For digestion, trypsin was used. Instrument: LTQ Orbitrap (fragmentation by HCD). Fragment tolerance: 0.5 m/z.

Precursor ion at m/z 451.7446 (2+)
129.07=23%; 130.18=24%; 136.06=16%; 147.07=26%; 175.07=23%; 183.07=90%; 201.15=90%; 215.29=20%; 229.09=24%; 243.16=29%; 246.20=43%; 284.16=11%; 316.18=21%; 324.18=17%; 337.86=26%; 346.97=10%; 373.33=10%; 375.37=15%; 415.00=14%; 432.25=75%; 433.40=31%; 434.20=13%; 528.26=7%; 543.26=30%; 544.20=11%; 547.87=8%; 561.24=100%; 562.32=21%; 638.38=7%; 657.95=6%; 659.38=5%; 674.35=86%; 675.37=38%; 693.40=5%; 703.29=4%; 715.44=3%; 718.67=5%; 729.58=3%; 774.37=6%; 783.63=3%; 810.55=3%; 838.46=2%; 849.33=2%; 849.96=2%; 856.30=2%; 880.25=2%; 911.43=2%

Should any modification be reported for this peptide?
No, none.

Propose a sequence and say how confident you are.
EVLEGEVK
Confidence in the match: 99%
Could also be: n/a

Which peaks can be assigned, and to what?
y1-18 129.07 | y1 147.07 | a2 201.15 | b2 229.09 | y2 246.20 | b3-18 324.18 | y6^2 337.86 | y3 375.37 | y4 432.25 | b5 528.26 | y5-18 543.26 | y5 561.24 | y5 iso1 562.32 | y6 674.35 | y6 iso1 675.37

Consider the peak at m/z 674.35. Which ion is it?
m/z 674.35 is assigned as y6, that is, the last 6 residues (LEGEVK), charge 1+.

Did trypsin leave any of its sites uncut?
None present.

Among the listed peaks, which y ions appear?
y1, y2, y3, y4, y5 and y6.